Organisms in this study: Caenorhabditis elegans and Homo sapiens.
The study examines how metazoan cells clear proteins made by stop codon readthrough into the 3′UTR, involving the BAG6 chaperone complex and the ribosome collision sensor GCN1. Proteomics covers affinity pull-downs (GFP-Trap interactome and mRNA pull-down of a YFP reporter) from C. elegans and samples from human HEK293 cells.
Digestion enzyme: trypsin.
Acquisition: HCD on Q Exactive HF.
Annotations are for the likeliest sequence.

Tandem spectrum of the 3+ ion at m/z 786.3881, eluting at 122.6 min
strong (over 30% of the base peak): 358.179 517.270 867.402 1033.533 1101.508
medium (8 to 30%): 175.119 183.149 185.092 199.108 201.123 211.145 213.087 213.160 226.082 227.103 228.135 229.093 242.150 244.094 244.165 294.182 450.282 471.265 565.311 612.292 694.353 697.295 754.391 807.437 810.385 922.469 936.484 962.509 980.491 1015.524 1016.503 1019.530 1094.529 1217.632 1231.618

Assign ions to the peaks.
294.182 y2 +FK | 565.311 y4 +NR(+0.98) | 694.353 y5 +E | 807.437 y6 +I | 936.484 y7 +E | 1033.533 y8 +P | 517.270 y8++ | 1016.503 y17++ | 211.145 b2 +IP | 697.295 b6 | 810.385 b7 +I | 867.402 b8 +G | 980.491 b9 +L | 1094.529 b10 +N | 1015.524 y8-H2O | 183.149 a2 | 185.092 int PD-CO | 199.108 int TP | 213.087 int PD | 226.082 int NE-H2O | 227.103 int PE | 228.135 int NI | 244.094 int NE

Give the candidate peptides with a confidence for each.
IPDPC(+57.02)NIGLNETPEIENR(+0.98)FK
Confidence: 98%

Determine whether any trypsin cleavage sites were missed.
No.

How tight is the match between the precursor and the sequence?
The computed m/z is 786.3862; the error is therefore +2.4 ppm.

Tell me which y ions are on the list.
y2, y4, y5, y6, y7, y8 and y17.